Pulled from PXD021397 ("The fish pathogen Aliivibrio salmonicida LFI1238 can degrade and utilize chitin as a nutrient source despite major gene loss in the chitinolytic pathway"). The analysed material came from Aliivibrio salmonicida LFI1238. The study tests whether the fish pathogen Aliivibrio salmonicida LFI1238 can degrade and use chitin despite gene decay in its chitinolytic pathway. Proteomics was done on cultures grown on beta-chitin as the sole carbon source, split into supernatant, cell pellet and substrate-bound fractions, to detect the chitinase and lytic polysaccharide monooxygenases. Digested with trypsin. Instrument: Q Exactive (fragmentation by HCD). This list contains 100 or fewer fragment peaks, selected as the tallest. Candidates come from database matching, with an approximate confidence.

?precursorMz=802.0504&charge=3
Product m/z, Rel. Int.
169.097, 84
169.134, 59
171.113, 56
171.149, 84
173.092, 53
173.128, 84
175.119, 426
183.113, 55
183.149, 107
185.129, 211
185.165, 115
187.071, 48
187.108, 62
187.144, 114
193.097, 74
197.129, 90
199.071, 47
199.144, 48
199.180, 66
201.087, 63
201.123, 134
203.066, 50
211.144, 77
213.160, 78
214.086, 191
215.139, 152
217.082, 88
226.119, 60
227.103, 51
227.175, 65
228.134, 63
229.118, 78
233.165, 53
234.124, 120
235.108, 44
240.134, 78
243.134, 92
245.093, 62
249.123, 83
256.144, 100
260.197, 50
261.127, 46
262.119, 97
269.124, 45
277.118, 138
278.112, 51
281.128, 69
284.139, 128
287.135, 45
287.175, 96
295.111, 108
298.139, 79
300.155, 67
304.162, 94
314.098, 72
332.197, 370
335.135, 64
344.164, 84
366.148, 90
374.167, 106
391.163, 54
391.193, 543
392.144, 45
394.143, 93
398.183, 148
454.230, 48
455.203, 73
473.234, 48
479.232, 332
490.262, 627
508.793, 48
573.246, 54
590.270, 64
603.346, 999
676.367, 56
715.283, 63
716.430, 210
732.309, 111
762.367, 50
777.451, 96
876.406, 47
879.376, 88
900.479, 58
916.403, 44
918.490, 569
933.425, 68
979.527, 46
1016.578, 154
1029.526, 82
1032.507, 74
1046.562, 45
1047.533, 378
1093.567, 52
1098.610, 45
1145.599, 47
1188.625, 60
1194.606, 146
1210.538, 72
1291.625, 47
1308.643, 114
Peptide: IAFM(ox)PWNGYNFEDSILVSER - secure
Mods: oxidation on M4
Monoisotopic mass: 2403.1205 Da
Mass error: +3.7 ppm
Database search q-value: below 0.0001
Observed mass: 2403.129 Da
Annotated peaks: 175.119 = y1, 304.162 = y2, 391.193 = y3, 490.262 = y4, 603.346 = y5, 716.430 = y6, 918.490 = y8, 1047.533 = y9, 1194.606 = y10, 1308.643 = y11, 185.129 = b2, 332.197 = b3, 479.232 = b4, 762.367 = b6, 876.406 = b7, 933.425 = b8, 1210.538 = b10, 287.135 = y2-NH3, 374.167 = y3-NH3, 473.234 = y4-NH3, 900.479 = y8-H2O, 1029.526 = y9-H2O, 1291.625 = y11-NH3, 916.403 = b8-NH3, 169.097 = int VS-H2O, 173.128 = int SI-CO, 183.113 = int SI-H2O, 185.165 = int LV-CO, 187.108 = int VS, 199.071 = int SE-H2O, 199.180 = int IL-CO, 201.123 = int SI, 203.066 = int DS, 213.160 = int LV, 217.082 = int SE, 227.175 = int IL, 234.124 = int NF-CO, 245.093 = int M(ox)P, 249.123 = int FE-CO, 256.144 = int PW-CO, 262.119 = int NF, 277.118 = int FE, 278.112 = int YN, 284.139 = int PW, 295.111 = int FM(ox), 335.135 = int NGY, 366.148 = int AFM(ox), 391.163 = int NFE, 392.144 = int FED, 398.183 = int PWN, 455.203 = int PWNG, 732.309 = int PWNGYN